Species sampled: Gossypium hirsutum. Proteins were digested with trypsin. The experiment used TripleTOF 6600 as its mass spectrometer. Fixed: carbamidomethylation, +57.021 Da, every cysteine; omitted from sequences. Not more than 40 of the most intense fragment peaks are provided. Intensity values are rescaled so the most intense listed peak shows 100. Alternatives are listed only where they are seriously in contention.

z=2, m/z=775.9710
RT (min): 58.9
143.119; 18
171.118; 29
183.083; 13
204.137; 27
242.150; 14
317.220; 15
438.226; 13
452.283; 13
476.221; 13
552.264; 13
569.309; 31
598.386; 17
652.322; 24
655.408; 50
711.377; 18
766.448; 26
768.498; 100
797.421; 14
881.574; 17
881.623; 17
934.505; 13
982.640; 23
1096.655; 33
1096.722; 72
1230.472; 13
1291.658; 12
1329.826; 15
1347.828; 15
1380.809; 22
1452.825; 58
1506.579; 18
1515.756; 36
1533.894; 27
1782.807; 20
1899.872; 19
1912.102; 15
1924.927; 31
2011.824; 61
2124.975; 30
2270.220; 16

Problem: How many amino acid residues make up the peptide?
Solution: Residue count: 16.

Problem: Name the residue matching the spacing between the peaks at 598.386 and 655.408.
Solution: Taking the difference yields 57.022, in agreement with glycine (G), residue mass 57.021.

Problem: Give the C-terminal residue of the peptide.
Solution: K (lysine).

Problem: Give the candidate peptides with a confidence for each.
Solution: AVANVNTIIGPALIGK
Match probability: 99%

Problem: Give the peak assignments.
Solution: 143.12 is a2; 204.14 is y2; 242.15 is b3; 317.22 is y3; 438.23 is b5-NH3; 569.31 is b6; 598.39 is y6; 655.41 is y7; 768.50 is y8; 881.57 is y9; 982.64 is y10; 1096.66 is y11; 1380.81 is y14

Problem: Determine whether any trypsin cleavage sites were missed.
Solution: Zero.

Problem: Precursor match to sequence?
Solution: m/z (calc) = 775.9669; error = +5.3 ppm.

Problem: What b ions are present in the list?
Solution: b3 and b6.

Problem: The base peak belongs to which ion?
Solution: m/z 768.498, ion y8, the last 8 residues (IGPALIGK), charge 1+.